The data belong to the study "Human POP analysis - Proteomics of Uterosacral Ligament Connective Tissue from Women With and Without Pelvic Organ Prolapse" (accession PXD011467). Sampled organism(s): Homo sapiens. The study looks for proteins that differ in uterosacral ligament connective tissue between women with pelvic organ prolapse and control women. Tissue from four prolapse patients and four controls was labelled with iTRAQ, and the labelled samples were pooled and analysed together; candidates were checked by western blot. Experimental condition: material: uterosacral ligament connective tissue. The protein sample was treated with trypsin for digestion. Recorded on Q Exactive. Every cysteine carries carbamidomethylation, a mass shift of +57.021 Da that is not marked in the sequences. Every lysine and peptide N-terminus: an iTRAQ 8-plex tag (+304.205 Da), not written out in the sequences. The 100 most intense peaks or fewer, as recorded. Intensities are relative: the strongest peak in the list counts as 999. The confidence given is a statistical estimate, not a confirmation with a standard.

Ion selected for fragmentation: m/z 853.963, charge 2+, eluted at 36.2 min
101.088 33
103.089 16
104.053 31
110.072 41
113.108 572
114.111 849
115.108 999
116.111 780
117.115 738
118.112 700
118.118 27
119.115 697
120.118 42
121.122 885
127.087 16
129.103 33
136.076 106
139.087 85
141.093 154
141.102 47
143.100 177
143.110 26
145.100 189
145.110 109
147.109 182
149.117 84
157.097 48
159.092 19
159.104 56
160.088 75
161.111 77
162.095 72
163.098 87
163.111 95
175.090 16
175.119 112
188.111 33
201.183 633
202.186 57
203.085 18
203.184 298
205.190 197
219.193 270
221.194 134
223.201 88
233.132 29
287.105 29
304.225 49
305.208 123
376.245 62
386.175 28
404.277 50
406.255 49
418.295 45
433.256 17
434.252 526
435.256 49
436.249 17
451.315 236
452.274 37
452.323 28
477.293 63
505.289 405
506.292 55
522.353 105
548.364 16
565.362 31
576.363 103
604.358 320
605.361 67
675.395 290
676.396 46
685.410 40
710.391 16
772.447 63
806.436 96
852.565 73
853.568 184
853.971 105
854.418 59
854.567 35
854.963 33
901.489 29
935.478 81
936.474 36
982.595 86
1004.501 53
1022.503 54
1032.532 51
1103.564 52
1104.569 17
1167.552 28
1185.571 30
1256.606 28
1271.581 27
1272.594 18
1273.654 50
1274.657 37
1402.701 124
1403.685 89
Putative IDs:
1. EAVAMESYAK | 0.99
Mods: only the fixed ones; Share of listed intensity explained: 66%; Backbone bonds with an ion: 9 of 9; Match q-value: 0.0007; Species: Homo sapiens; Neutral mass: 1705.911 Da; Order taken from the database: none
Assigned peaks: M immonium = 104.053; reporter ion = 113.108; reporter ion = 114.111; reporter ion = 115.108; reporter ion = 116.111; reporter ion = 117.115; reporter ion = 118.112; reporter ion = 118.118; reporter ion = 119.115; reporter ion = 120.118; reporter ion = 121.122; Y immonium = 136.076; whole tag = 305.208; a1 = 406.255; b1 = 434.252; b1 M+1 = 435.256; y1 = 451.315; y1 M+1 = 452.323; a2 = 477.293; b2 = 505.289; b2 M+1 = 506.292; y2 = 522.353; a3 = 576.363; b3 = 604.358; b3 M+1 = 605.361; b4 = 675.395; b4 M+1 = 676.396; y3 = 685.410; y4 = 772.447; b5 = 806.436; y5 = 901.489; b6 = 935.478; b6 M+1 = 936.474; b7-H2O = 1004.501; b7 = 1022.503; y6 = 1032.532; y7 = 1103.564; y7 M+1 = 1104.569; b8-H2O = 1167.552; b8 = 1185.571; b9 = 1256.606